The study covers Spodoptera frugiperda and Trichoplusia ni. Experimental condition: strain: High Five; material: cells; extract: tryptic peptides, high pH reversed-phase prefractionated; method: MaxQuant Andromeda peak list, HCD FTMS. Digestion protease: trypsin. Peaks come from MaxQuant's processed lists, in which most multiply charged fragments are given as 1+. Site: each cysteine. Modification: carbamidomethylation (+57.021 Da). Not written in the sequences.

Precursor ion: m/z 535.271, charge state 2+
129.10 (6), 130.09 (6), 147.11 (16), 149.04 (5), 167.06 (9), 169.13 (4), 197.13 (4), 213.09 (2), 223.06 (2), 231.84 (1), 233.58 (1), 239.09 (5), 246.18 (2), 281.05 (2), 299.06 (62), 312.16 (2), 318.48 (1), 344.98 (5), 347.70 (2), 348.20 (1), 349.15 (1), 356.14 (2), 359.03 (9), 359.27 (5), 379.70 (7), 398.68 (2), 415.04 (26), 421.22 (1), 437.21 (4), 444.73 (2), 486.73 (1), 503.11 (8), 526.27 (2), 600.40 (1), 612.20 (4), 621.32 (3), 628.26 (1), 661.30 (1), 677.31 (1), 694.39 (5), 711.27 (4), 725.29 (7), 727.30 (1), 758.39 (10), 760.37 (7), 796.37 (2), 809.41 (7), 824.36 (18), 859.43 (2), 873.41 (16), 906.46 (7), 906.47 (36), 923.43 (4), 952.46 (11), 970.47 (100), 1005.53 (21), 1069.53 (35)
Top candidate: VPDHM[Oxidation]DLVK
Match probability: 99%
Lower-ranked matches: none
Modified residues: oxidation on M5; Matched intensity: 56%; Bonds covered: 7 of 8; Protein: Sortilin-related receptor (LOC113495973, A0A7E5VR08); Protein positions: 30-38; Species: Trichoplusia ni; Measured neutral mass: 1068.527 Da; Order not fixed by the main ion series: M5-D6
Marked peaks:
129.10  y1-18
130.09  y1-17
147.11  y1
169.13  a2
197.13  b2
213.09  int(PD)
246.18  y2
312.16  b3
347.70  y6-64^2+
356.14  b6^2+
359.27  y3
379.70  y6^2+
437.21  y7^2+
526.27  precursor-18^2+
621.32  y5
694.39  y6-64
711.27  b6
725.29  int(PDHM[Oxidation]DL)
758.39  y6
796.37  a7
809.41  y7-64
824.36  b7
859.43  b8-64
873.41  y7
906.47  y8-64
923.43  b8
952.46  y8-18
970.47  y8